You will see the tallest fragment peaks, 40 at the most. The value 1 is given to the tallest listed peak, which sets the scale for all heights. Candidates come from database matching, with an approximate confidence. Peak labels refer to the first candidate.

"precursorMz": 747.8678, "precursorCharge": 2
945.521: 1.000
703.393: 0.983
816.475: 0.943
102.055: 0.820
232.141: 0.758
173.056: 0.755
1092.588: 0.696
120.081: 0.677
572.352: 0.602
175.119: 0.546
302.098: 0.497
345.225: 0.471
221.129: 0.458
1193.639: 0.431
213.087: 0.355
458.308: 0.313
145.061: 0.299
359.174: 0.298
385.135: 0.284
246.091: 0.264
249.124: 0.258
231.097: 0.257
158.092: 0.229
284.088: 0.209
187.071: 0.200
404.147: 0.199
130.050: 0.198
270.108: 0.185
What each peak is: 102.06 [imm E] | 120.08 [imm F] | 145.06 [a2] | 158.09 [y1-NH3] | 173.06 [b2] | 175.12 [y1] | 187.07 [int. GE] | 213.09 [int. ET-H2O] | 221.13 [int. TF-CO] | 231.10 [int. ET] | 232.14 [y2] | 246.09 [int. MN] | 249.12 [int. TF] | 284.09 [b3-H2O] | 302.10 [b3] | 345.23 [y3] | 359.17 [int. LMN] | 385.14 [b4-H2O] | 458.31 [y4] | 572.35 [y5] | 703.39 [y6] | 816.48 [y7] | 945.52 [y8] | 1092.59 [y9] | 1193.64 [y10]
Candidate sequences:
  DGETFQ[Deamidated]LMNLLGR: 99%
Mods: deamidation on Q6
Elemental formula: C64H103N17O22S
Monoisotopic mass: 1493.7184 Da
Error: +1.8 ppm
Matched intensity: 96%
Cleavages seen: 11 of 12
Taxon: Rattus norvegicus

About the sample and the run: Taxon: Rattus norvegicus. Recorded for this sample: method: nanoLC-MS/MS, data-dependent acquisition, label-free. The digest was prepared with trypsin.